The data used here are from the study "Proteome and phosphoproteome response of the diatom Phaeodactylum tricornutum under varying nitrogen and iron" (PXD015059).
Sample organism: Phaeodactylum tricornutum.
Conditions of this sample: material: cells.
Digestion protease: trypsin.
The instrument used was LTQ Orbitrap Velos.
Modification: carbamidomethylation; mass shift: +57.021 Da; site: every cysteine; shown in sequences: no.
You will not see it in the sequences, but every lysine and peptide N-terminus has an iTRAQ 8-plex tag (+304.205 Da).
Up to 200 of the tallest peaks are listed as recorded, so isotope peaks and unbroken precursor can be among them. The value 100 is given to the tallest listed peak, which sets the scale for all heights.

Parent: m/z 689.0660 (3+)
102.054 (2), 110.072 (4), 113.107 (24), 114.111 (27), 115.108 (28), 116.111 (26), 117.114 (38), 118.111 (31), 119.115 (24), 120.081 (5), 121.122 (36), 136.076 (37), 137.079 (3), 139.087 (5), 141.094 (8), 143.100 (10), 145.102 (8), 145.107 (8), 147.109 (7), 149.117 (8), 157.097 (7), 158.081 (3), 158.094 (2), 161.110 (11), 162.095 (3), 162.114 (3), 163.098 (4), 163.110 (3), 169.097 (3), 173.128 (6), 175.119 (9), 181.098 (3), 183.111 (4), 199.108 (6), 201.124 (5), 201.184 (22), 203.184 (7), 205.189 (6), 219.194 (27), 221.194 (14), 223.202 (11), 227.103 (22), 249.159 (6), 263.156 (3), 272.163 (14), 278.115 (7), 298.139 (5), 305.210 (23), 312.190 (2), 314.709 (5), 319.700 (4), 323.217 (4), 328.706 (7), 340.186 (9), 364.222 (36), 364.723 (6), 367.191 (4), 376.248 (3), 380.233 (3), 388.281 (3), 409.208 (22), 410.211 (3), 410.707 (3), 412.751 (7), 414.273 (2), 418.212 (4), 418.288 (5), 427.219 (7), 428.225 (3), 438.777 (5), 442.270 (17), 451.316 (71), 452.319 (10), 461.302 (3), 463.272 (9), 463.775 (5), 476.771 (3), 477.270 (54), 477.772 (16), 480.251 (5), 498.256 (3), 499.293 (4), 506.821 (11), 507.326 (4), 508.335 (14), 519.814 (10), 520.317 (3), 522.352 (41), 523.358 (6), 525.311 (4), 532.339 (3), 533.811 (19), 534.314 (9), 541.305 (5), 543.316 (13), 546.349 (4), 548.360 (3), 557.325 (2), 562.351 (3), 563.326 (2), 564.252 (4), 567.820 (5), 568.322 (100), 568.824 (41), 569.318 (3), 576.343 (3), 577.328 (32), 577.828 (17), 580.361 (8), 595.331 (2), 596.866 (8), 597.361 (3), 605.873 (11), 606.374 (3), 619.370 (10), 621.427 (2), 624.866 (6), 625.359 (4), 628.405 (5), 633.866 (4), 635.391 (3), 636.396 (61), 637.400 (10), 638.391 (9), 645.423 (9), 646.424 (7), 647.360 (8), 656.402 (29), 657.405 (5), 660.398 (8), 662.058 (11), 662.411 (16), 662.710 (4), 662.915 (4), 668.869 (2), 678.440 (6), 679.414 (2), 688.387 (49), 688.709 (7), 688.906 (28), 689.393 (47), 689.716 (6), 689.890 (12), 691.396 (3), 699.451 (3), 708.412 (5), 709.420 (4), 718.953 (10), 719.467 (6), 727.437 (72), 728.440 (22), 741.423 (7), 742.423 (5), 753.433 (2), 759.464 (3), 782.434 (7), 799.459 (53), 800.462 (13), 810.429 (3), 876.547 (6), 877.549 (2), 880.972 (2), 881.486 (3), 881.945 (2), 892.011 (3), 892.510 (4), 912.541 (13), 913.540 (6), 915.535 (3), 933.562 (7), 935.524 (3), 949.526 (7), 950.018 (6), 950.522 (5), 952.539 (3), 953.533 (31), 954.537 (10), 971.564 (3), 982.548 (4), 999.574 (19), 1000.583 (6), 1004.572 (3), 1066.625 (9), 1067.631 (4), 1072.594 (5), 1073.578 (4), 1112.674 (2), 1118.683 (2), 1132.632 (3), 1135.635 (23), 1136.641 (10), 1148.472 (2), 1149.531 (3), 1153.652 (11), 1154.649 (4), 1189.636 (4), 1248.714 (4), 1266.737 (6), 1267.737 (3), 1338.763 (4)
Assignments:
m/z 451.316: y(1)
m/z 522.352: y(2)
m/z 636.396: y(3)
m/z 799.459: y(4)
m/z 912.541: y(5)
m/z 999.574: y(6)
m/z 1338.763: y(9)
m/z 442.270: b(1)
m/z 543.316: b(2)
m/z 272.163: b(2)(2+)
m/z 656.402: b(3)
m/z 328.706: b(3)(2+)
m/z 727.437: b(4)
m/z 364.222: b(4)(2+)
m/z 412.751: b(5)(2+)
m/z 953.533: b(6)
m/z 477.270: b(6)(2+)
m/z 1066.625: b(7)
m/z 533.811: b(7)(2+)
m/z 1153.652: b(8)
m/z 577.328: b(8)(2+)
m/z 1266.737: b(9)
m/z 633.866: b(9)(2+)
m/z 619.370: y(3)-NH3
m/z 782.434: y(4)-NH3
m/z 982.548: y(6)-NH3
m/z 753.433: y(11)-NH3(2+)
m/z 525.311: b(2)-H2O
m/z 263.156: b(2)-H2O(2+)
m/z 638.391: b(3)-H2O
m/z 319.700: b(3)-H2O(2+)
m/z 935.524: b(6)-H2O
m/z 1135.635: b(8)-H2O
m/z 568.322: b(8)-H2O(2+)
m/z 1248.714: b(9)-H2O
m/z 624.866: b(9)-H2O(2+)
m/z 414.273: a(1)
m/z 628.405: a(3)
m/z 169.097: int. AP
m/z 173.128: int. IS-CO
m/z 183.111: int. IS-H2O
m/z 199.108: int. PE-CO
m/z 201.124: int. IS
m/z 227.103: int. PE
m/z 278.115: int. YN
m/z 298.139: int. APE
m/z 340.186: int. PEI
m/z 427.219: int. PEIS
m/z 102.054: Imm-E
m/z 110.072: Imm-H
m/z 136.076: Imm-Y
m/z 305.210: whole tag
m/z 113.107: reporter ion
m/z 114.111: reporter ion
m/z 115.108: reporter ion
m/z 116.111: reporter ion
m/z 117.114: reporter ion
m/z 118.111: reporter ion
m/z 119.115: reporter ion
m/z 121.122: reporter ion
m/z 137.079: Imm-Y 13C
m/z 364.723: b(4)(2+) 13C
m/z 428.225: int. PEIS 13C
m/z 452.319: y(1) 13C
m/z 477.772: b(6)(2+) 13C
m/z 523.358: y(2) 13C
m/z 534.314: b(7)(2+) 13C
m/z 568.824: b(8)-H2O(2+) 13C
m/z 577.828: b(8)(2+) 13C
m/z 637.400: y(3) 13C
m/z 657.405: b(3) 13C
m/z 728.440: b(4) 13C
m/z 800.462: y(4) 13C
m/z 913.540: y(5) 13C
m/z 954.537: b(6) 13C
m/z 1000.583: y(6) 13C
m/z 1067.631: b(7) 13C
m/z 1136.641: b(8)-H2O 13C
m/z 1154.649: b(8) 13C
m/z 1267.737: b(9) 13C
Peptide call: HTIAPEISLYNAK
How sure: secure, 99%
Not ruled out: -
Modified residues: only the fixed ones
Taxon: Phaeodactylum tricornutum
Precursor neutral mass: 2064.176 Da
Order taken from the database: none